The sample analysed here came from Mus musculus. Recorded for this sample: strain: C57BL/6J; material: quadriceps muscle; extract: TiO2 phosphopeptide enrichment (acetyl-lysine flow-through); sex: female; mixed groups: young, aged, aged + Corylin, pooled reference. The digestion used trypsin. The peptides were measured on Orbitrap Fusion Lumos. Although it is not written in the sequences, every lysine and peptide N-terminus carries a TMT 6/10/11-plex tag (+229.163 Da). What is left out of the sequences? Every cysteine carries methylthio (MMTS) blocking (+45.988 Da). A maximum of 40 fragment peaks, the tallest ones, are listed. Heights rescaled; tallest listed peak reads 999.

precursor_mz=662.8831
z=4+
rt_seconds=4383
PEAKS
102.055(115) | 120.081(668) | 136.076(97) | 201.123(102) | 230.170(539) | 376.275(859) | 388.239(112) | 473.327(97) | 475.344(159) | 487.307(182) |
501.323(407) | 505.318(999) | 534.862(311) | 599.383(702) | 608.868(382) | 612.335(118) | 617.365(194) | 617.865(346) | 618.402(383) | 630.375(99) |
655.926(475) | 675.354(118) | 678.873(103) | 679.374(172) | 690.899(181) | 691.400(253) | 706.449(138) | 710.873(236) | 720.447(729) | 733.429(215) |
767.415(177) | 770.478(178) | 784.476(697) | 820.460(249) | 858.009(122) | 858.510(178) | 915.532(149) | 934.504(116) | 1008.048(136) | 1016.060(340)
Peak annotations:
- 376.275: y1 +K
- 505.318: y2 +Q[+0.9840]
- 618.402: y3 +I
- 733.429: y4 +D
- 820.460: y5 +S
- 934.504: y6 +N
- 388.239: b2 +AS
- 501.323: b3 +I
- 534.862: b6++ +PLK
- 599.383: b7++ +E
- 655.926: b8++ +L
- 720.447: b9++ +E
- 784.476: b10++ +Q
- 858.009: b11++ +F
- 1016.060: b14++ +NSD
- 487.307: y2-H2O
- 473.327: a3
- 201.123: internal-SI
- 102.055: Imm-E
- 120.081: Imm-F
- 230.170: intact tag
- 858.510: b11++ iso1
Sequences that fit: {"ASIPLKELEQFNSDIQ[+0.9840]K": "high"}
Modified residues: deamidation on Q16; Chemical formula: C111[13C]12H201N24[15N]3O36; Calculated mass: 2647.5041 Da; Share of listed intensity explained: 73%; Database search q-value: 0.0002; Source protein: Dystrophin (Dmd, P11531); Taxon: Mus musculus; Neutral mass: 2647.503 Da; Residues the ladder does not order: A1-S2, P4-K6